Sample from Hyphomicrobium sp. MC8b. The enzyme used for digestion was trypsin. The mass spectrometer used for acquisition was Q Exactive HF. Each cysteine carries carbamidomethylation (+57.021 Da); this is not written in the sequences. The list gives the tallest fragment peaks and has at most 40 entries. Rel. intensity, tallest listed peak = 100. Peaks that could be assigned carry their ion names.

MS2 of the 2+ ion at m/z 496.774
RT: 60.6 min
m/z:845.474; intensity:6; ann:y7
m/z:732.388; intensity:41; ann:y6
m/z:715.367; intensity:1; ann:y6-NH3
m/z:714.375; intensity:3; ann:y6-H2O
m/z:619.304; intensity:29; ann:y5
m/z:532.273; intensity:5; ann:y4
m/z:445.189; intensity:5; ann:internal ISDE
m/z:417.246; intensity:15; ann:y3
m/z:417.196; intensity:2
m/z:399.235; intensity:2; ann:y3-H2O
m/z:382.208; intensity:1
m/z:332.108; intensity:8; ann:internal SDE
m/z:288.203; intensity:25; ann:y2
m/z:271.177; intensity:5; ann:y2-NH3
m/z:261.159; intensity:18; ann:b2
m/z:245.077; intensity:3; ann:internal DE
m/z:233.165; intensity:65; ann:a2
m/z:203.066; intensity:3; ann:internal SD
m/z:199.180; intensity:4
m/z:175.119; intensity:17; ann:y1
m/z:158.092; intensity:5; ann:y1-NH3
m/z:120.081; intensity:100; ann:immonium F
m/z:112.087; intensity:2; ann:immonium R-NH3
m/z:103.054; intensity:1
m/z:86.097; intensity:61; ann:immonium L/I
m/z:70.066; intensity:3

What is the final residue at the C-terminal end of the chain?
R = arginine.

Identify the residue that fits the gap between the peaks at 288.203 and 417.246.
Measured gap 129.043 versus residue mass 129.043: a match to glutamate (E).

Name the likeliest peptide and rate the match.
FLISDEIR (prob. 99%)

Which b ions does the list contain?
b2.